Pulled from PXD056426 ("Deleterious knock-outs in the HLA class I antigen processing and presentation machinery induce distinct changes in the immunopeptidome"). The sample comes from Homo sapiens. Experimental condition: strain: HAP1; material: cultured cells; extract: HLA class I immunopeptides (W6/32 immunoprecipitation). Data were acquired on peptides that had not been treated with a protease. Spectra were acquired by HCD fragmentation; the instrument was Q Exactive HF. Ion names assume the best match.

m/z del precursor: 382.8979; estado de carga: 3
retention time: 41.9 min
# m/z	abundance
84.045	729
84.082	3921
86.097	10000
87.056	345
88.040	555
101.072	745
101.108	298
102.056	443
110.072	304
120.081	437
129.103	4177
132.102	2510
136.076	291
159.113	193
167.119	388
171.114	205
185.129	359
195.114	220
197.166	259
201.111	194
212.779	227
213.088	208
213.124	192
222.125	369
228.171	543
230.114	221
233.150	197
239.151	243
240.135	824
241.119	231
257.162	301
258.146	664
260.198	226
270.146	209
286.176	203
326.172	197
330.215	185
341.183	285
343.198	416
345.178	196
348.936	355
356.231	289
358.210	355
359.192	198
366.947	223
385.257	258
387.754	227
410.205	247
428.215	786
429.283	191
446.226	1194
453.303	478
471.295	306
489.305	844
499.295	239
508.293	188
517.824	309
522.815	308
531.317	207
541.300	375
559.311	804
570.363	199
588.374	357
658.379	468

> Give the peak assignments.
84.045 -> Imm-E-18 | 84.082 -> Imm-K-17 | 86.097 -> Imm-L/I | 101.072 -> Imm-Q | 101.108 -> a(1) | 102.056 -> Imm-E | 132.102 -> y(1) | 228.171 -> VK internal | 230.114 -> QT internal | 233.150 -> y(2) | 240.135 -> b(2)-18 | 241.119 -> b(2)-17 | 257.162 -> KQ internal | 258.146 -> b(2) | 286.176 -> y(5)-17(2+) | 341.183 -> b(3)-18 | 343.198 -> y(3)-18 | 356.231 -> VKQ internal | 358.210 -> KQT internal | 359.192 -> b(3) | 428.215 -> b(4)-18 | 446.226 -> b(4) | 471.295 -> y(4)-18 | 489.305 -> y(4) | 499.295 -> b(9)-18(2+) | 508.293 -> b(9)(2+) | 531.317 -> a(5) | 541.300 -> b(5)-18 | 559.311 -> b(5) | 570.363 -> y(5)-18 | 588.374 -> y(5) | 658.379 -> b(6)

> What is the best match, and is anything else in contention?
- KETSLVKQTL (prob. 0.99)

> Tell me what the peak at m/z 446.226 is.
m/z 446.226 represents b(4), namely the first 4 residues (KETS), charge 1+.

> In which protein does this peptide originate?
Centrosomal protein of 170 kDa (CEP170, Q5SW79), residues 736 to 745.

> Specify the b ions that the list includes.
b2, b3, b4, b5, b6 and b9.